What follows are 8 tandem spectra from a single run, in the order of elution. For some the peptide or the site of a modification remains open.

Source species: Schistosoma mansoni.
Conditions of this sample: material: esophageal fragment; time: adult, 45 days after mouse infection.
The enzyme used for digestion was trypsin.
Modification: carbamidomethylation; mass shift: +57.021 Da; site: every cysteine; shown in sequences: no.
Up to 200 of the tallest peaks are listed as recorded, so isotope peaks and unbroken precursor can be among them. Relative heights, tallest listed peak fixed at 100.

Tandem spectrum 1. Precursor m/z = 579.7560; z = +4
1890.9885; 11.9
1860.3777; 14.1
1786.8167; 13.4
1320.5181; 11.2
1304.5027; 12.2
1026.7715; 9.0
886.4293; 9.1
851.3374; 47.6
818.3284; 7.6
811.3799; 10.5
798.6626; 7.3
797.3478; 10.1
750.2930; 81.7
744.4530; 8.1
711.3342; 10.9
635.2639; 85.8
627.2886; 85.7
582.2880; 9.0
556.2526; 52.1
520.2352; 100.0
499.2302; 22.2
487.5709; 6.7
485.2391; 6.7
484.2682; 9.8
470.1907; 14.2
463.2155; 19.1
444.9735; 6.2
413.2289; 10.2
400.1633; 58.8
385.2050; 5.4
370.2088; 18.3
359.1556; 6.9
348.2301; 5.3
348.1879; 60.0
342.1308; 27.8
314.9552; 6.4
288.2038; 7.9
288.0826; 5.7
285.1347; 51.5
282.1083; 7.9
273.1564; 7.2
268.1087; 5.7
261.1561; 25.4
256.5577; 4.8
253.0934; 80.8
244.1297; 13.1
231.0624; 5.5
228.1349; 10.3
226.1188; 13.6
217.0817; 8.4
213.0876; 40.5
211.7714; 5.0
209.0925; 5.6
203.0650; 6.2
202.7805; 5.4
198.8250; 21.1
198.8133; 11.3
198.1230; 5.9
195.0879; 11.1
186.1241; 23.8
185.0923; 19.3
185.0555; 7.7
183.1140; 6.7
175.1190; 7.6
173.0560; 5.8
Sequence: AGVFHDPSGKPDEQTDDGDSNK (firm)
Theoretical neutral mass: 2314.9938 Da
Precursor mass error: +0.5 ppm
Bond coverage: 11 of 21
Measured neutral mass: 2314.995 Da
Explained peaks:
| m/z | ion |
|---|---|
| 173.0560 | internal DG |
| 185.0555 | internal DS-H2O |
| 185.0923 | internal PS |
| 186.1241 | internal GK |
| 203.0650 | internal DS |
| 213.0876 | internal DP |
| 217.0817 | internal TD |
| 228.1349 | b3 |
| 231.0624 | internal DD |
| 244.1297 | y2-NH3 |
| 253.0934 | internal HD |
| 261.1561 | y2 |
| 273.1564 | internal SGK |
| 285.1347 | internal FH |
| 288.0826 | internal DDG |
| 342.1308 | internal PDE |
| 348.1879 | y3 |
| 359.1556 | internal EQT |
| 370.2088 | internal PSGK |
| 400.1633 | internal FHD |
| 463.2155 | y4 |
| 470.1907 | internal PDEQ |
| 499.2302 | internal VFHD |
| 520.2352 | y5 |
| 582.2880 | internal PSGKPD |
| 627.2886 | b6 |
| 635.2639 | y6 |
| 750.2930 | y7 |
| 811.3799 | b8 |
| 851.3374 | y8 |
| 1320.5181 | y12 |

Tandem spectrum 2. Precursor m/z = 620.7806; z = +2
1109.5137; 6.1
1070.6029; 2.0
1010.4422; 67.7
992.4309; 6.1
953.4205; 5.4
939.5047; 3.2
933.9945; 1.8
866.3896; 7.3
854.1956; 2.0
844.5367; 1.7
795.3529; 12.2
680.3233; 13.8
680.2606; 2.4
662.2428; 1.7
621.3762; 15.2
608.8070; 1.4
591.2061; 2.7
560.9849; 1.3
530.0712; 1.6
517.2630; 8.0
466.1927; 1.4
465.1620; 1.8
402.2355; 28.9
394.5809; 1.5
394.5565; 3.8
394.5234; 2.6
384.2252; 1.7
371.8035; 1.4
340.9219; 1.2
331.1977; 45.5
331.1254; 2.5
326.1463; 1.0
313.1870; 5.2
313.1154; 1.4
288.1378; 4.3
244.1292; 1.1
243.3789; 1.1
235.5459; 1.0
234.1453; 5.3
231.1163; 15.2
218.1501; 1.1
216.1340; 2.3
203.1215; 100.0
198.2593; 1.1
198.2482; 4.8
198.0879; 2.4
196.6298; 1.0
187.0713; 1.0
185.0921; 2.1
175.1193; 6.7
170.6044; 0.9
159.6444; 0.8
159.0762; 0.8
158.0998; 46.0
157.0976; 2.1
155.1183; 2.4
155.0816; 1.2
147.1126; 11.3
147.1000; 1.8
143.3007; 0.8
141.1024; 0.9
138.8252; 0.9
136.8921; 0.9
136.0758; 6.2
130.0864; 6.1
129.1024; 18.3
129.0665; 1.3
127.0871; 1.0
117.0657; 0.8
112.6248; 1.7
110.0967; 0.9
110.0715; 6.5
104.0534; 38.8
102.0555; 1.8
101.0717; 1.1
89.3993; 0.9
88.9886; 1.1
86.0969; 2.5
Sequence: MVGSADYDAPSK (firm)
Theoretical neutral mass: 1239.5442 Da
Precursor mass error: +2.0 ppm
Bond coverage: 11 of 11
Measured neutral mass: 1239.547 Da
Explained peaks:
| m/z | ion |
|---|---|
| 104.0534 | Imm-M |
| 129.1024 | y1-H2O |
| 130.0864 | y1-NH3 |
| 136.0758 | Imm-Y |
| 147.1126 | y1 |
| 157.0976 | internal VG |
| 159.0762 | internal SA |
| 185.0921 | internal PS |
| 187.0713 | internal AD |
| 203.1215 | a2 |
| 216.1340 | y2-H2O |
| 231.1163 | b2 |
| 234.1453 | y2 |
| 244.1292 | internal VGS |
| 288.1378 | b3 |
| 313.1870 | y3-H2O |
| 331.1254 | internal GSAD |
| 331.1977 | y3 |
| 384.2252 | y4-H2O |
| 402.2355 | y4 |
| 465.1620 | internal ADYD |
| 517.2630 | y5 |
| 680.3233 | y6 |
| 795.3529 | y7 |
| 866.3896 | y8 |
| 953.4205 | y9 |
| 992.4309 | y10-H2O |
| 1010.4422 | y10 |
| 1109.5137 | y11 |

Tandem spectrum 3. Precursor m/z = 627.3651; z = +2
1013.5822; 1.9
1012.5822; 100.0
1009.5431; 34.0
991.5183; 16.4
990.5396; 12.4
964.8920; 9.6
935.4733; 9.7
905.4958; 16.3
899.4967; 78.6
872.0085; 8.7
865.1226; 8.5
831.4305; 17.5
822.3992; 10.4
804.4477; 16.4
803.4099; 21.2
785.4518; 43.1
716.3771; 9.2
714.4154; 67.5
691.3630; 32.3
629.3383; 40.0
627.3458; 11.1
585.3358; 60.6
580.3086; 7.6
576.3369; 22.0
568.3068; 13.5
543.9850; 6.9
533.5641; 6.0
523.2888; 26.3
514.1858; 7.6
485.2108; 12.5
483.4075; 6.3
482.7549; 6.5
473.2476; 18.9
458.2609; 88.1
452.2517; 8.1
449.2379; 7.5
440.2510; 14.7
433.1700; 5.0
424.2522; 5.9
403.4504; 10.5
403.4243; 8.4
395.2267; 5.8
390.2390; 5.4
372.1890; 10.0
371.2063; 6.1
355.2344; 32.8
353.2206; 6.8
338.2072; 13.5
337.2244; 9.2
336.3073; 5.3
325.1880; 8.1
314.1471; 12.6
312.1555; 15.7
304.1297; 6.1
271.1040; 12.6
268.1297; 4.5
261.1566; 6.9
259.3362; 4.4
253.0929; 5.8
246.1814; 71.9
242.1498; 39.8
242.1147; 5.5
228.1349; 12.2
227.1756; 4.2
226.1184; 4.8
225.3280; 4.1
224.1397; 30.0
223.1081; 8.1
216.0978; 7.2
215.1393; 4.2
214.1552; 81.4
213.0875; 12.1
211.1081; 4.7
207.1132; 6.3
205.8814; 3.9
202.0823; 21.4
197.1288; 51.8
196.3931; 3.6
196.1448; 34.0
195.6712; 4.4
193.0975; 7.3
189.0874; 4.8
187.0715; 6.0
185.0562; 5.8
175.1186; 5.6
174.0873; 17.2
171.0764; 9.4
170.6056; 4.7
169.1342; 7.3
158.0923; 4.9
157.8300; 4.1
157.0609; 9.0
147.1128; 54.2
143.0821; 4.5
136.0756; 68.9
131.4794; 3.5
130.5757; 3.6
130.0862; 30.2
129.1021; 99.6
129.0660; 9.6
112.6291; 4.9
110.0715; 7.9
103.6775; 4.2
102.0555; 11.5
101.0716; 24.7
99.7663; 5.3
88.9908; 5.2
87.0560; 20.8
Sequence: QLLNAGAKPDVK (firm)
Theoretical neutral mass: 1252.7139 Da
Precursor mass error: +1.4 ppm
Bond coverage: 7 of 11
Measured neutral mass: 1252.716 Da
Explained peaks:
| m/z | ion |
|---|---|
| 87.0560 | Imm-N |
| 101.0716 | a1 |
| 129.0660 | internal AG |
| 129.1021 | y1-H2O |
| 130.0862 | y1-NH3 |
| 147.1128 | y1 |
| 213.0875 | internal PD |
| 214.1552 | a2 |
| 224.1397 | b2-H2O |
| 227.1756 | internal LL |
| 228.1349 | internal LN |
| 242.1498 | b2 |
| 246.1814 | y2 |
| 312.1555 | internal PDV |
| 314.1471 | internal NAGA |
| 337.2244 | b3-H2O |
| 338.2072 | b3-NH3 |
| 355.2344 | b3 |
| 440.2510 | y4-H2O |
| 452.2517 | b4-NH3 |
| 458.2609 | y4 |
| 523.2888 | b5-NH3 |
| 580.3086 | b6-NH3 |
| 714.4154 | y7 |
| 785.4518 | y8 |
| 899.4967 | y9 |
| 990.5396 | b10-H2O |
| 991.5183 | b10-NH3 |
| 1012.5822 | y10 |
| 1013.5822 | y10 isotope |

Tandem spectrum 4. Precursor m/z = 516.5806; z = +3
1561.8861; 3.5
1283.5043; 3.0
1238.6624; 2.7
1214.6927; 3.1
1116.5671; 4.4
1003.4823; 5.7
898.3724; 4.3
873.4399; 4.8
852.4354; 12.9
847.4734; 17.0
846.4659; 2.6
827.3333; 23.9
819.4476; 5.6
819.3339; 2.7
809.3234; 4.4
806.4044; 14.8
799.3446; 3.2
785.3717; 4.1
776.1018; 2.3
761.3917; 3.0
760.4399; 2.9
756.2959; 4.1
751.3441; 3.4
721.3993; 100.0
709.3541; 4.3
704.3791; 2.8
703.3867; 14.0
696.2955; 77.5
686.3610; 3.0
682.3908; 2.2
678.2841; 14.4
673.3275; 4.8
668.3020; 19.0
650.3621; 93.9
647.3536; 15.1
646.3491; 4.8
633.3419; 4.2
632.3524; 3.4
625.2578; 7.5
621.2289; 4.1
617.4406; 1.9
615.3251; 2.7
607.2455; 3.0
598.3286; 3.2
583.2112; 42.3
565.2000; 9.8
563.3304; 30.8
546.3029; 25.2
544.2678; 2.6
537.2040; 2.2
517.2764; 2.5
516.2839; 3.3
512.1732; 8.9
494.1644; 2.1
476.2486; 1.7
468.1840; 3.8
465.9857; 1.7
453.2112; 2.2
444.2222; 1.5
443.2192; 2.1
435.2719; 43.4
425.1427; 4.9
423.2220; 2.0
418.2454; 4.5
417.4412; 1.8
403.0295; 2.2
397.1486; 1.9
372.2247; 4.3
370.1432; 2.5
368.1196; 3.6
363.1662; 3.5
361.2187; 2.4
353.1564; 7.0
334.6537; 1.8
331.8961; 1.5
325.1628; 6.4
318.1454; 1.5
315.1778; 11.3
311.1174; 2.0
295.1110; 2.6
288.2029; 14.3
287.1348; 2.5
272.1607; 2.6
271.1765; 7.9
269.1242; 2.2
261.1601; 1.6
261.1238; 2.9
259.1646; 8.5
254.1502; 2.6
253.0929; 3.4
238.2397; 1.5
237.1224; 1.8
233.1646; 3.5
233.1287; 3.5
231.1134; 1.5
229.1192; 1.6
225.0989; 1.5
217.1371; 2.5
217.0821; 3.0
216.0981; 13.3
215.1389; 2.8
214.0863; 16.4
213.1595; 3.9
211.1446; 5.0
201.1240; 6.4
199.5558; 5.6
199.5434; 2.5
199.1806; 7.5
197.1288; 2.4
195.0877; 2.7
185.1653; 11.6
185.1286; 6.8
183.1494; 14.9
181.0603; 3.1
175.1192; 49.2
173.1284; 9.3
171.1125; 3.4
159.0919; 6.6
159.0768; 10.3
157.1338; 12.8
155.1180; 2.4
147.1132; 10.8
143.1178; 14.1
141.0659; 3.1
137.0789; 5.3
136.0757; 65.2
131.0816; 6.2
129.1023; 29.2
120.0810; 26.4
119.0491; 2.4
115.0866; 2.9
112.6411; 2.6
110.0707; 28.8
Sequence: ASGHDDLMASQFLR (firm)
Theoretical neutral mass: 1546.7198 Da
Precursor mass error: +0.1 ppm
Bond coverage: 12 of 13
Protein match: HEAT repeat protein (G4LVD2)
Measured neutral mass: 1546.720 Da
Explained peaks:
| m/z | ion |
|---|---|
| 110.0707 | Imm-H |
| 120.0810 | Imm-F |
| 131.0816 | a2 |
| 141.0659 | b2-H2O |
| 159.0768 | b2 |
| 175.1192 | y1 |
| 195.0877 | internal GH |
| 201.1240 | internal DL-CO |
| 216.0981 | b3 |
| 225.0989 | internal HD-CO |
| 229.1192 | internal DL |
| 233.1646 | internal FL-CO |
| 253.0929 | internal HD |
| 261.1601 | internal FL |
| 269.1242 | internal ASQ-H2O |
| 271.1765 | y2-NH3 |
| 287.1348 | internal ASQ |
| 288.2029 | y2 |
| 325.1628 | a4 |
| 353.1564 | b4 |
| 363.1662 | internal SQF |
| 368.1196 | internal HDD |
| 397.1486 | internal SGHD |
| 418.2454 | y3-NH3 |
| 425.1427 | internal GHDD |
| 435.2719 | y3 |
| 468.1840 | b5 |
| 546.3029 | y4-NH3 |
| 563.3304 | y4 |
| 565.2000 | b6-H2O |
| 583.2112 | b6 |
| 632.3524 | y5-H2O |
| 633.3419 | y5-NH3 |
| 650.3621 | y5 |
| 668.3020 | a7 |
| 678.2841 | b7-H2O |
| 696.2955 | b7 |
| 703.3867 | y6-H2O |
| 704.3791 | y6-NH3 |
| 721.3993 | y6 |
| 799.3446 | a8 |
| 809.3234 | b8-H2O |
| 827.3333 | b8 |
| 852.4354 | y7 |
| 898.3724 | b9 |
Probable second peptide in the scan: ALSIGIDSVR, charge 2, m/z 515.80; its peaks: b2 185.1286, b3 272.1607, y3 361.2187, y4 476.2486, y6 646.3491, y8 846.4659

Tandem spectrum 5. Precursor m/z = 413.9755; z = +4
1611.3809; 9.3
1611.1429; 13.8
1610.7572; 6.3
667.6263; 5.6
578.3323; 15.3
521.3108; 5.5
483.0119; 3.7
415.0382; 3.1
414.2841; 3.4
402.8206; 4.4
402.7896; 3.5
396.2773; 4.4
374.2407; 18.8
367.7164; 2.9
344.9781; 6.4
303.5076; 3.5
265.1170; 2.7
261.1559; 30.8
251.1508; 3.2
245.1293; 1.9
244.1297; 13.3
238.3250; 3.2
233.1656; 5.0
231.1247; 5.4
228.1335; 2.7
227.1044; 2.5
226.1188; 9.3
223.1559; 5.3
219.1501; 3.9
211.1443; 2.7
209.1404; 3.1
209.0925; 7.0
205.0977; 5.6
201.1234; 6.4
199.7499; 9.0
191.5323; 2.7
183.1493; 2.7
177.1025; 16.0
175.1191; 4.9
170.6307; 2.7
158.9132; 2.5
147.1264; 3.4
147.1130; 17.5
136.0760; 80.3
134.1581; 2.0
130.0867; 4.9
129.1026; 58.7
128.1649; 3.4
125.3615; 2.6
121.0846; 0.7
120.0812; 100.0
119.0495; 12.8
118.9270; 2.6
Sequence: SKHIFVEYAGFLNK (good)
Theoretical neutral mass: 1651.8722 Da
Precursor mass error: +0.4 ppm
Bond coverage: 6 of 13
Protein match: Small ribosomal subunit protein uS5 (G4VH46)
Measured neutral mass: 1651.873 Da
Explained peaks:
| m/z | ion |
|---|---|
| 120.0812 | Imm-F |
| 121.0846 | Imm-F isotope |
| 129.1026 | y1-H2O |
| 130.0867 | y1-NH3 |
| 136.0760 | Imm-Y |
| 147.1130 | y1 |
| 177.1025 | b3²⁺ |
| 205.0977 | internal GF |
| 223.1559 | internal HI-CO |
| 228.1335 | internal LN |
| 244.1297 | y2-NH3 |
| 251.1508 | internal HI |
| 261.1559 | y2 |
| 374.2407 | y3 |
| 521.3108 | y4 |
| 578.3323 | y5 |

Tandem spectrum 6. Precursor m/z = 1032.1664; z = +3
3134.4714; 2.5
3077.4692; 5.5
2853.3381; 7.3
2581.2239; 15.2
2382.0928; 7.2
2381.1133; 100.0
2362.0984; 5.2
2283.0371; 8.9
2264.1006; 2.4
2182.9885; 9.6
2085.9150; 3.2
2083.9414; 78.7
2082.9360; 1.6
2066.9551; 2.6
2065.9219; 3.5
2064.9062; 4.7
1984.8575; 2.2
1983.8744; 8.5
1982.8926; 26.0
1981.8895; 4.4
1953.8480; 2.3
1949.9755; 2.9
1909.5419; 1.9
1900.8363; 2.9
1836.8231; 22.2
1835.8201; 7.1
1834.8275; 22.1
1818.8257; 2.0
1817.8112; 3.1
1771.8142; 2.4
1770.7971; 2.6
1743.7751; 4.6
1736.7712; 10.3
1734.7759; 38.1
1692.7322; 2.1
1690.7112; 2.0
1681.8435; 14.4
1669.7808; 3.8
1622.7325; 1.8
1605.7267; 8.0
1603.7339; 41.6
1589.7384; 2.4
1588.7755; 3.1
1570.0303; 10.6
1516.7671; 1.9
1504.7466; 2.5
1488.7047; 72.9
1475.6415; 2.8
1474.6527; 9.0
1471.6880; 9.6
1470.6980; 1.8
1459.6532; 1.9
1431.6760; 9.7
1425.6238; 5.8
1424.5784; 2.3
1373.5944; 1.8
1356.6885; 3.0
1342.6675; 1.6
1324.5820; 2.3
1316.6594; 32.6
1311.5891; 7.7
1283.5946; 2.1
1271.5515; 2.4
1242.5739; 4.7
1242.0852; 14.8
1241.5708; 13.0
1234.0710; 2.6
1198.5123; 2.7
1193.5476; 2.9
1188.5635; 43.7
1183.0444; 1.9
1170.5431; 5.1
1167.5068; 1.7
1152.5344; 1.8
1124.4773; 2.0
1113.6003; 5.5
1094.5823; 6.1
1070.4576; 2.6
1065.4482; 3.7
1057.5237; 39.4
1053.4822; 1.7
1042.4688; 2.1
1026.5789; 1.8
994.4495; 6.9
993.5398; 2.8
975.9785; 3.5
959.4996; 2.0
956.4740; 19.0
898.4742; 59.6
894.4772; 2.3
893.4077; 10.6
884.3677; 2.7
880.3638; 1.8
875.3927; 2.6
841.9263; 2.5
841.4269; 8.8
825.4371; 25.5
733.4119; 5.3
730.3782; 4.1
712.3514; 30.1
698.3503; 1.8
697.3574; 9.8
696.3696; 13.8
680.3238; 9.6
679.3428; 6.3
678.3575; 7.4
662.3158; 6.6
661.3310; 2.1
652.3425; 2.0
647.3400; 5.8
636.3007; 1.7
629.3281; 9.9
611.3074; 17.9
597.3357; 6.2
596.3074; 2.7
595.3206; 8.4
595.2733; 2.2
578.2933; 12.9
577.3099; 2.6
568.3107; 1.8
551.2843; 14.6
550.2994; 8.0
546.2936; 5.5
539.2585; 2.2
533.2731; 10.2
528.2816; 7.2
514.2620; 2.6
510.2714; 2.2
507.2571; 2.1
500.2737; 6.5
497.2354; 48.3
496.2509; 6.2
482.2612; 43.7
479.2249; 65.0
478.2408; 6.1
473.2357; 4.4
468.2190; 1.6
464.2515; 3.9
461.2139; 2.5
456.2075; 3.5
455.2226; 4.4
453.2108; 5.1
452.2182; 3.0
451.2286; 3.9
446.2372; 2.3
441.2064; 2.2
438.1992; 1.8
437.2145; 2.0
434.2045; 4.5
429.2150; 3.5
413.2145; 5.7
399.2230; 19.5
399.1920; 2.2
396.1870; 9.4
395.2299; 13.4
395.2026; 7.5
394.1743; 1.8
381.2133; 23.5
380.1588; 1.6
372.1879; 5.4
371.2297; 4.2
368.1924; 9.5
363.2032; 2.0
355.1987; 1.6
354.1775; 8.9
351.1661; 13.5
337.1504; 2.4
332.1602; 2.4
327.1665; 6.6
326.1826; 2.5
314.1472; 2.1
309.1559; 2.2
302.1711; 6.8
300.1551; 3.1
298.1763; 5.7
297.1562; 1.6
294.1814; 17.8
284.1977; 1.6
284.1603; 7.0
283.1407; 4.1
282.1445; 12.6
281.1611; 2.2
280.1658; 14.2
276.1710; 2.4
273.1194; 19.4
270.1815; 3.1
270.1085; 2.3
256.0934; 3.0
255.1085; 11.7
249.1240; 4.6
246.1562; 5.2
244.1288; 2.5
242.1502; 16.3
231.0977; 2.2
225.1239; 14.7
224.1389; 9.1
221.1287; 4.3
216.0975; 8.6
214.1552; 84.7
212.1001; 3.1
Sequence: QIGNTVTPTVTFTMDGDKMTMLTESTFK (firm)
Theoretical neutral mass: 3093.4709 Da
Precursor mass error: +2.1 ppm
Bond coverage: 21 of 27
Protein match: 14 kDa fatty acid-binding protein (P29498)
Measured neutral mass: 3093.477 Da
Explained peaks:
| m/z | ion |
|---|---|
| 214.1552 | a2 |
| 216.0975 | internal NT |
| 221.1287 | internal TF-CO |
| 224.1389 | b2-H2O |
| 225.1239 | b2-NH3 |
| 231.0977 | internal TE |
| 242.1502 | b2 |
| 249.1240 | internal TF |
| 255.1085 | internal GNT-H2O |
| 273.1194 | internal GNT |
| 276.1710 | y2-H2O |
| 280.1658 | internal VTP-H2O |
| 281.1611 | b3-H2O |
| 282.1445 | b3-NH3 |
| 284.1603 | internal TVT-H2O |
| 294.1814 | y2 |
| 298.1763 | internal VTP |
| 300.1551 | internal TPT |
| 302.1711 | internal TVT |
| 372.1879 | internal GNTV |
| 395.2026 | b4-H2O |
| 395.2299 | y3 |
| 396.1870 | b4-NH3 |
| 399.2230 | internal TVTP |
| 413.2145 | b4 |
| 464.2515 | y4-H2O |
| 482.2612 | y4 |
| 496.2509 | b5-H2O |
| 497.2354 | b5-NH3 |
| 514.2620 | b5 |
| 546.2936 | internal PTVTF |
| 595.3206 | b6-H2O |
| 596.3074 | b6-NH3 |
| 611.3074 | y5 |
| 647.3400 | internal PTVTFT |
| 696.3696 | b7-H2O |
| 697.3574 | b7-NH3 |
| 712.3514 | y6 |
| 825.4371 | y7 |
| 956.4740 | y8 |
| 993.5398 | b10-H2O |
| 1042.4688 | y18²⁺ |
| 1057.5237 | y9 |
| 1094.5823 | b11-H2O |
| 1170.5431 | y10-H2O |
| 1188.5635 | y10 |
| 1234.0710 | b23-NH3²⁺ |
| 1241.5708 | y22²⁺ |
| 1316.6594 | y11 |
| 1431.6760 | y12 |
| 1470.6980 | y13-H2O |
| 1471.6880 | y13-NH3 |
| 1488.7047 | y13 |
| 1588.7755 | b15-H2O |
| 1589.7384 | b15-NH3 |
| 1603.7339 | y14 |
| 1734.7759 | y15 |
| 1817.8112 | y16-H2O |
| 1818.8257 | y16-H2O isotope |
| 1982.8926 | y17 |
| 2083.9414 | y18 |
| 2381.1133 | y21 |
| 2581.2239 | y23 |
| 2853.3381 | y26 |
Probable second peptide in the scan: AATGGQAFPQCVFDHWQIYPGDPLDENSKPGQAVAEAR, charge 4, m/z 1032.74; its peaks: b3 244.1288, y2 246.1562, y4 446.2372, y9 898.4742, y11 1113.6003, y13 1356.6885, y16 1681.8435

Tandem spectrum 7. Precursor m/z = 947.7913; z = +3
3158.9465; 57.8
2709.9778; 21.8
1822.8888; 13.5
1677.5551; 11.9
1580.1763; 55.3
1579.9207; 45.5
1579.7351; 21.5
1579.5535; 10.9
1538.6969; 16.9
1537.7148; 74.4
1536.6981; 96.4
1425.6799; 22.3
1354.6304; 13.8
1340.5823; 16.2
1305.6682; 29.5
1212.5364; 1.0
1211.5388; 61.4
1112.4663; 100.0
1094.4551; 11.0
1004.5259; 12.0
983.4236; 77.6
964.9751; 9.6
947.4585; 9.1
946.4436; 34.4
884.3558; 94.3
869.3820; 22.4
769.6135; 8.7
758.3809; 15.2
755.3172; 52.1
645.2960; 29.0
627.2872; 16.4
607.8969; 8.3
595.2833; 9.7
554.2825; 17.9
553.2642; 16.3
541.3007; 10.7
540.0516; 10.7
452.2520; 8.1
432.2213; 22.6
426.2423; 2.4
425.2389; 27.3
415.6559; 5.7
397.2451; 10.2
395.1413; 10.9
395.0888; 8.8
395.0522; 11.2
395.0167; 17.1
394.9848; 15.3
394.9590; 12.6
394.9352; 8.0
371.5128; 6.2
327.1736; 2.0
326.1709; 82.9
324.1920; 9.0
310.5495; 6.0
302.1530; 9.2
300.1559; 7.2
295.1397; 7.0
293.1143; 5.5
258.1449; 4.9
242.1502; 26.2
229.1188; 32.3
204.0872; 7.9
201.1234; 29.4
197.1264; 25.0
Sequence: MGIPGGTQGFIFVPVEVEVECYGAER (good)
Theoretical neutral mass: 2840.3513 Da
Precursor mass error: +0.3 ppm
Bond coverage: 10 of 25
Protein match: Eukaryotic translation initiation factor 3 subunit 5 (M67 family) (A0A3Q0KI52)
Measured neutral mass: 2840.352 Da
Explained peaks:
| m/z | ion |
|---|---|
| 197.1264 | internal VP |
| 201.1234 | internal VE-CO |
| 229.1188 | internal VE |
| 302.1530 | b3 |
| 326.1709 | internal PVE |
| 327.1736 | internal PVE isotope |
| 425.2389 | internal VPVE |
| 426.2423 | internal VPVE isotope |
| 432.2213 | y4 |
| 554.2825 | internal PVEVE |
| 595.2833 | y5 |
| 755.3172 | y6 |
| 884.3558 | y7 |
| 983.4236 | y8 |
| 1094.4551 | y9-H2O |
| 1112.4663 | y9 |
| 1211.5388 | y10 |
| 1212.5364 | y10 isotope |
| 1305.6682 | b13 |
| 1340.5823 | y11 |
| 1536.6981 | y13 |

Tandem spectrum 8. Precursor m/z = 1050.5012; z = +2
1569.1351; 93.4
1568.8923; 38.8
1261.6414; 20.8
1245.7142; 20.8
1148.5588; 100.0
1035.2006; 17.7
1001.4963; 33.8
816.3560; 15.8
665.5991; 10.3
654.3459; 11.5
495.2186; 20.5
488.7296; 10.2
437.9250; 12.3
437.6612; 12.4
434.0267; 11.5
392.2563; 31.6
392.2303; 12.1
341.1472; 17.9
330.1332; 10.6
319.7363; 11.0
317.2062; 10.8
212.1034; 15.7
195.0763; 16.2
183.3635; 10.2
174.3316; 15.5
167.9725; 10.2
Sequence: [Acetyl]-STNPGPNELFSTFYQEVK (tentative)
Measured neutral mass: 2098.988 Da
Explained peaks:
| m/z | ion |
|---|---|
| 341.1472 | internal PNE |
| 495.2186 | internal PGPNE |
| 1001.4963 | y8 |
| 1148.5588 | y9 |
| 1261.6414 | y10 |